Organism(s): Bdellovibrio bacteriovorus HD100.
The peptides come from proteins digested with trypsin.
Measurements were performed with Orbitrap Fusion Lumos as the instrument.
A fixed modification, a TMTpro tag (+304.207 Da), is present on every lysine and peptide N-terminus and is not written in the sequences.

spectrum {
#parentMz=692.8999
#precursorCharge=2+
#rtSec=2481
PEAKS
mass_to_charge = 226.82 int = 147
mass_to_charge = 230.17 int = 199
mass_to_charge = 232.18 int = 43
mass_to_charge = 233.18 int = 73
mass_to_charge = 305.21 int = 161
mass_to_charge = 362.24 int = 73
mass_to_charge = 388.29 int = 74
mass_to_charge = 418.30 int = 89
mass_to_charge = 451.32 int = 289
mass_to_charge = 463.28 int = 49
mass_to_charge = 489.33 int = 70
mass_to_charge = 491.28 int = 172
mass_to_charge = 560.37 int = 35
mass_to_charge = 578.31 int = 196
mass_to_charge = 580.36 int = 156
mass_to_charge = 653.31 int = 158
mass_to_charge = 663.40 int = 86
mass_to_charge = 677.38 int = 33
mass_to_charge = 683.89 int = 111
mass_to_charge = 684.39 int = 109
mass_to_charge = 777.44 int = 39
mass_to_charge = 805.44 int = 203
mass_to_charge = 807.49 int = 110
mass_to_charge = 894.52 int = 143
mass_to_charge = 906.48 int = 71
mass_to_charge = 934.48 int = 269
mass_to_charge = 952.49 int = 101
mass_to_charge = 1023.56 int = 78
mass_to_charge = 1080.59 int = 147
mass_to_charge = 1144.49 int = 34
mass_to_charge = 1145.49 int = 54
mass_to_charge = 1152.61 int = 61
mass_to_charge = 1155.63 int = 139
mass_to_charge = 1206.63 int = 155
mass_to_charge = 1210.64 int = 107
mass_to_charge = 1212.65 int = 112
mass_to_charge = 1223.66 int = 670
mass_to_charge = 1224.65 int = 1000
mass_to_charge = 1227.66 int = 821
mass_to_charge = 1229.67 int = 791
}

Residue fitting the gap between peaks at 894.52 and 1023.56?
Gap 129.04: glutamate (E), residue mass 129.04.

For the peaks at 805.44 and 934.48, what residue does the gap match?
The spacing of 129.04 matches glutamate (E), whose residue mass is 129.04.

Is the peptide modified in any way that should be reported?
None.

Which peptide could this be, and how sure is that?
{"GESLNEK": 0.98}

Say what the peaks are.
451.32 -> y1, 580.36 -> y2, 807.49 -> y4, 894.52 -> y5, 1023.56 -> y6, 362.24 -> b1, 491.28 -> b2, 578.31 -> b3, 805.44 -> b5, 934.48 -> b6, 677.38 -> y3-NH3, 463.28 -> a2, 777.44 -> a5, 906.48 -> a6, 683.89 -> precursor-H2O 2+, 684.39 -> precursor-NH3 2+, 305.21 -> intact tag

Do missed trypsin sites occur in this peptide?
No site was missed.

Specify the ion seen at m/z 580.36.
For m/z 580.36, the assignment is y2: the last 2 residues (EK), charge 1+.

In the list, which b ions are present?
b1, b2, b3, b5 and b6.